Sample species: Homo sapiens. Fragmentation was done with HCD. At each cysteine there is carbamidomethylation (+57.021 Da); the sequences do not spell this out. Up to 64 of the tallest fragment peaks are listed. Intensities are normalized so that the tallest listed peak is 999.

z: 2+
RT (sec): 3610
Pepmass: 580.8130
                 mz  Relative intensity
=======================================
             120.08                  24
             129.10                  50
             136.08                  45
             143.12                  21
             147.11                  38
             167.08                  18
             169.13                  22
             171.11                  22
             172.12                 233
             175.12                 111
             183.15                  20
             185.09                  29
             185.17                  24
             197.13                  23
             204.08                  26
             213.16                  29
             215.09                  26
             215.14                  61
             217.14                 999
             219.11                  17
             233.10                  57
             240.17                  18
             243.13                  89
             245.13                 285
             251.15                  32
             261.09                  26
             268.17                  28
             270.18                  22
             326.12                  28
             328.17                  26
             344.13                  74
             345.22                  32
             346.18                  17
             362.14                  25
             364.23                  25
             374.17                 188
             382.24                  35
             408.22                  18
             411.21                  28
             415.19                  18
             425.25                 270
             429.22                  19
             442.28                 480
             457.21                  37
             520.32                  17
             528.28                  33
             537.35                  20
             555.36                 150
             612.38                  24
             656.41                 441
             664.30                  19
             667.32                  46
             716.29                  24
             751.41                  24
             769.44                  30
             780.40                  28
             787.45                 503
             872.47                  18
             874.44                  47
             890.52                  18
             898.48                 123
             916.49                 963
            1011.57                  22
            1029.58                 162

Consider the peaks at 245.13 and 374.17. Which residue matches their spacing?
That is a gap of 129.04, so it matches glutamate (E) (residue mass 129.04).

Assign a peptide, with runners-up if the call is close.
MLEMTLPGLR - very strong

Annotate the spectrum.
internal GL-28 (143.12), internal GL (171.11), y1 (175.12), internal TL-18 (197.13), internal MT-18 (215.09), internal TL (215.14), a2 (217.14), internal MT (233.10), internal LE (243.13), b2 (245.13), internal EM (261.09), internal LPG (268.17), internal EMT-18 (344.13), y3 (345.22), a3 (346.18), internal EMT (362.14), b3 (374.17), y4-17 (425.25), y4 (442.28), y5 (555.36), y6 (656.41), y7-18 (769.44), y7 (787.45), y8-18 (898.48), y8 (916.49), y9-18 (1011.57), y9 (1029.58)

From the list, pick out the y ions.
y1, y3, y4, y5, y6, y7, y8 and y9.